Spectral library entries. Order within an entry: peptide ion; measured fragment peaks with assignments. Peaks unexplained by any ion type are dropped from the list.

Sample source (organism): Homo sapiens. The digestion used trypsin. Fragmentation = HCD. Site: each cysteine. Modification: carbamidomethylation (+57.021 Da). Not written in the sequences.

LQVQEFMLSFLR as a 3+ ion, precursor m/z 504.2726
120.080;0.661 <imm F>, 173.128;0.061 <internal LS-28>, 175.118;0.219 <y1>, 200.137;0.047 <internal QV-28>
201.123;0.054 <internal LS>, 207.113;0.100 <internal SF-28>, 228.133;0.126 <internal QV>, 233.164;0.051 <internal FL-28>
235.107;0.114 <internal SF>, 242.149;0.247 <b2>, 258.107;0.080 <internal QE>, 261.158;0.056 <internal FL>
271.175;0.096 <y2-17>, 288.202;0.119 <y2>, 330.179;0.084 <internal LSF-18>, 341.218;0.100 <b3>
348.190;0.054 <internal LSF>, 357.173;0.098 <internal VQE>, 405.175;0.079 <internal QEF>, 418.241;0.047 <y3-17>
435.269;0.230 <y3>, 469.276;0.055 <b4>, 522.301;1.000 <y4>, 598.319;0.184 <b5>
635.384;0.738 <y5>, 728.362;0.056 <b6-17>, 745.382;0.078 <b6>, 766.425;0.299 <y6>
Confidence in the match: 99%

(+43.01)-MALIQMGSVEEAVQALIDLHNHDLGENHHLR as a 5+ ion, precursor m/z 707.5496
175.118;0.262 <y1>, 187.071;0.471 <internal GE>, 228.133;0.343 <internal VQ>, 246.090;0.349 <b2>
259.091;0.299 <internal EE>, 299.170;0.281 <internal AVQ>, 300.153;0.466 <internal EAV>, 330.127;0.252 <internal EEA>
359.173;0.678 <b3>, 429.199;0.282 <internal VEEA>, 472.257;0.409 <b4>, 488.255;0.243 <y8^2>
600.315;0.746 <b5>, 644.994;0.260 <y16^3>, 668.673;0.352 <y17^3>, 739.850;0.359 <y12^2>
796.391;0.549 <y13^2>, 853.905;0.696 <y14^2>, 857.397;0.495 <b8-18>, 862.423;0.303 <y7>
875.408;0.300 <b8>, 910.445;0.753 <y15^2>, 966.987;0.674 <y16^2>, 975.507;0.419 <y8>
1002.506;1.000 <y17^2>, 1058.024;0.488 <y18-17^2>, 1066.538;0.388 <y18^2>
Confidence in the match: 99%

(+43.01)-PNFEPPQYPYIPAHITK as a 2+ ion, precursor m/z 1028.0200
120.080;0.112 <imm F>, 129.102;0.098 <y1-18>, 141.065;0.154 <b1>, 147.112;0.104 <y1>
226.117;0.070 <internal PQ>, 255.107;0.533 <b2>, 323.169;0.180 <internal PPQ>, 374.177;0.217 <a3>
402.175;0.329 <b3>, 486.234;0.209 <internal PPQY>, 666.390;0.499 <y6>, 762.909;1.000 <y13^2>
827.430;0.074 <y14^2>, 1039.588;0.371 <y9>, 1202.652;0.121 <y10>, 1427.765;0.150 <y12>
1524.813;0.629 <y13>
Confidence in the match: 99%